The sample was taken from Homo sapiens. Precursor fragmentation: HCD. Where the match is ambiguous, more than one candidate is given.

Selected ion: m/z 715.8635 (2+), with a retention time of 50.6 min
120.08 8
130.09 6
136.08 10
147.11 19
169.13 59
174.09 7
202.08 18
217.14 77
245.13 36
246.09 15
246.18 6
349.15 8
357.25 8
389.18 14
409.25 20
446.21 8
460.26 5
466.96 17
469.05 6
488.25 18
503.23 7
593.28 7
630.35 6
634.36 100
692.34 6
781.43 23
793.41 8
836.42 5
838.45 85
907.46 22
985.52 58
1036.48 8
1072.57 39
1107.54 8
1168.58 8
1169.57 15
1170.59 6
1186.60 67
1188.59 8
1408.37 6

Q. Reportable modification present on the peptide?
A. None.

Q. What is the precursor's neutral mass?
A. The calculation (m/z − 1.00728) × 2 returns 1429.712 Da.

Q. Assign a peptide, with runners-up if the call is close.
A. LMNSFGFPQYVK
How sure: secure, 99%

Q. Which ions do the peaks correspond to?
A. y5 634.36 | y7 838.45 | a2 217.14 | y10 1186.60 | y8 985.52 | y9 1072.57 | b2 245.13 | y6 781.43 | y3 409.25 | y1 147.11 | int PQYV 488.25 | int NS 202.08 | y10-NH3 1169.57 | int MN 246.09 | int PQY 389.18 | immonium Y 136.08 | immonium F 120.08 | b4 446.21 | int NSF 349.15 | int NS-CO 174.09 | b5 593.28 | y1-NH3 130.09 | y2 246.18

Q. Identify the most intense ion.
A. The m/z 634.36 peak is y5, meaning the last 5 residues (PQYVK), charge 1+.